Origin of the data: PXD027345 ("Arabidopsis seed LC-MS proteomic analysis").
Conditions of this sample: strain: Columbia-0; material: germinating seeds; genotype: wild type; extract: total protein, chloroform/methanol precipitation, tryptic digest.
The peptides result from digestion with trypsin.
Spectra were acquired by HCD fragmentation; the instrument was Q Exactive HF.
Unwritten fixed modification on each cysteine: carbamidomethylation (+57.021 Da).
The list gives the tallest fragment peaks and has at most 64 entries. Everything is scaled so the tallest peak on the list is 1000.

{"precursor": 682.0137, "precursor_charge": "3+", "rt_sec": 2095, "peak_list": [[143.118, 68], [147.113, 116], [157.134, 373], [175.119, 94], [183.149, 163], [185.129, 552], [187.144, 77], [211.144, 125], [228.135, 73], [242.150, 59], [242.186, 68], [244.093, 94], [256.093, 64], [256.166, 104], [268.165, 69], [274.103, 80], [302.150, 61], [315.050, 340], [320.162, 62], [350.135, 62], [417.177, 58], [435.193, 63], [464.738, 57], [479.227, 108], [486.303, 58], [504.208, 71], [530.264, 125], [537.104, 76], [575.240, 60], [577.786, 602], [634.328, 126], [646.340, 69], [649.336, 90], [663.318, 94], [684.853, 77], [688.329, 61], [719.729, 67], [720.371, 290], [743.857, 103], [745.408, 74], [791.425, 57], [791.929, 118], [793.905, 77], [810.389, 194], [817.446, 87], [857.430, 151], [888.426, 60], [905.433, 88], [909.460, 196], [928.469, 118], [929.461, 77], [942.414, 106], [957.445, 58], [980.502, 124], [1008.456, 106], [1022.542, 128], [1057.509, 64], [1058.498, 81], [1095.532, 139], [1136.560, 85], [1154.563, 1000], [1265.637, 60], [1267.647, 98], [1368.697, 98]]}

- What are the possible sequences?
  LAASDFATLPEAHACTAGLK (firm)

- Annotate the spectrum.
  147.113 [y1], 649.336 [y6], 720.371 [y7], 857.430 [y8], 928.469 [y9], 464.738 [y9++], 1057.509 [y10], 1154.563 [y11], 577.786 [y11++], 1267.647 [y12], 634.328 [y12++], 1368.697 [y13], 684.853 [y13++], 793.905 [y15++], 185.129 [b2], 256.166 [b3], 242.186 [y2-H2O], 1136.560 [y11-H2O], 157.134 [a2], 183.149 [internal-LP-CO], 211.144 [internal-LP], 242.150 [internal-AGL], 256.093 [internal-ASD-H2O], 274.103 [internal-ASD], 302.150 [internal-FAT-H2O], 320.162 [internal-FAT], 350.135 [internal-SDF]
Another precursor seems to contribute: AGDVLVFNYNPR, charge 2, m/z 682.85; its peaks: 175.119 [y1], 244.093 [b3], 663.318 [y5], 810.389 [y6], 909.460 [y7], 1022.542 [y8]